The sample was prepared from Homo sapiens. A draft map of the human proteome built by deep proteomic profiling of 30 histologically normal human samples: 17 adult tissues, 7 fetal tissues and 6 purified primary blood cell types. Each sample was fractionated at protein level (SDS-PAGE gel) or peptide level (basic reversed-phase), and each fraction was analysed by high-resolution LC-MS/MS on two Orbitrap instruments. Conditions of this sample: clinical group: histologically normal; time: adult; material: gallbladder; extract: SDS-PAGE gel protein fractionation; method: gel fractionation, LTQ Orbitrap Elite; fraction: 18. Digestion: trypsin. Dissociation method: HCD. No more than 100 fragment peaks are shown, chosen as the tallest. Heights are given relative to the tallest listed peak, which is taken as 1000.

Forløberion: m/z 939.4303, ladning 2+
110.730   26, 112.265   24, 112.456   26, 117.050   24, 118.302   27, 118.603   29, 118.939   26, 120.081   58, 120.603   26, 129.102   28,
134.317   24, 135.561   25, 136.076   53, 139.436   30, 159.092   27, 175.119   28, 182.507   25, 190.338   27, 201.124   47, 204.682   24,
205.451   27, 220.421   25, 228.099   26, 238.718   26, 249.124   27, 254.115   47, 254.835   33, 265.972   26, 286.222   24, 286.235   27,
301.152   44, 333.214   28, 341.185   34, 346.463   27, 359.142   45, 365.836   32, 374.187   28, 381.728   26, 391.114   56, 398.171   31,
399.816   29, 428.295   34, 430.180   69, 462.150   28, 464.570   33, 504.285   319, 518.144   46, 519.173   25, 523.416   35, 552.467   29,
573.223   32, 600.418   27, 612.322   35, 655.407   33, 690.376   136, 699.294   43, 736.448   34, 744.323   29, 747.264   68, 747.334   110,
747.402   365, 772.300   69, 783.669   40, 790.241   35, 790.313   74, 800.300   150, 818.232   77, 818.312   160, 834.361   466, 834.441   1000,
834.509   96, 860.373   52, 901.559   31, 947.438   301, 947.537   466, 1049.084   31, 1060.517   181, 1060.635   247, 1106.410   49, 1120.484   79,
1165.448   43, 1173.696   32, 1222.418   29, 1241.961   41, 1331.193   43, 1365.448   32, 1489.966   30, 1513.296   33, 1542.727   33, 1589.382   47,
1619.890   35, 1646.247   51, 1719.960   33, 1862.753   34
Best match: [+43.0058]-MTLRC[+57.0215]LEPSGNGGEGTR
Confidence: very likely, 90%
Molecular formula: C73H124N26O28S2
Calculated mass: 1876.8520 Da
Bonds covered: 4 of 16
Source protein: Suppressor of cytokine signaling 2 (SOCS2, O14508)
Residues: 1-17
Protein's organism: Homo sapiens
Neutral mass: 1876.846 Da
Residues the ladder does not order: M1-E7, G10-T16
Peak annotations:
* 175.119 = y1
* 747.334 = y8
* 834.361 = y9
* 947.438 = b7